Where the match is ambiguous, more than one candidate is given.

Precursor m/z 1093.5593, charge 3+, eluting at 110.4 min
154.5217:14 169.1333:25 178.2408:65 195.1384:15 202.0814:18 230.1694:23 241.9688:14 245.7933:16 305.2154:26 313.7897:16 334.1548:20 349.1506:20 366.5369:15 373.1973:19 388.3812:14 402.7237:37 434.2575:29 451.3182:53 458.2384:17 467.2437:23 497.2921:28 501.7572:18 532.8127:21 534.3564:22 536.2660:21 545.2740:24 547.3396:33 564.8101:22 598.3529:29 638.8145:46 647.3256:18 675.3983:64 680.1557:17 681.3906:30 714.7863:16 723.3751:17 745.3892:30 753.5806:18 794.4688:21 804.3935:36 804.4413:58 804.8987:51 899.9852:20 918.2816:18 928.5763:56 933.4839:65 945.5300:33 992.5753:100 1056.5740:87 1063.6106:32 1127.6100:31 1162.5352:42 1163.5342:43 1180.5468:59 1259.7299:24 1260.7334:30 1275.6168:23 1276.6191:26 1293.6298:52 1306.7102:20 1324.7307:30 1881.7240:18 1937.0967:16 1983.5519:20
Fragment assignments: 992.5753: y6-CH4SO, 1056.5740: y6, 933.4839: b5, 675.3983: b3, 1180.5468: b7, 804.4413: b4, 451.3182: y1, 1293.6298: b8, 1163.5342: b7-H2O 13C, 1162.5352: b7-H2O, 547.3396: b2, 1063.6106: y7-CH4SO, 1127.6100: y7, 681.3906: y3-CH4SO, 745.3892: y3, 1260.7334: y9-CH4SO 13C, 434.2575: b1, 598.3529: y2, 305.2154: whole tag, 1276.6191: b8-H2O 13C, 1259.7299: y9-CH4SO, 1275.6168: b8-H2O, 534.3564: y2-CH4SO, 1306.7102: y9-NH3, 349.1506: internal SFN, 373.1973: y3(2+), 458.2384: internal FNPV
Sequence: [TMTpro]-EIQEEC[Carbamidomethyl]SISNISFNPVAPTIM[Oxidation]M[Oxidation]K[TMTpro] (confident, 99%)
Formula: C129[13C]14H234N30[15N]4O46S3 | Calculated monoisotopic mass: 3277.6530 Da | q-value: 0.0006 | Protein match: Cell cycle checkpoint protein RAD17 (RAD17, O75943) | Precursor neutral mass: 3277.656 Da

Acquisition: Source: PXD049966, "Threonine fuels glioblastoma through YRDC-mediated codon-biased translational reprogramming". Organism(s): Homo sapiens. Recorded for this sample: strain: GSC456; material: glioblastoma stem cells; health: glioblastoma; fraction: 04. Proteolysis: trypsin. Instrument: Orbitrap Fusion Lumos, HCD.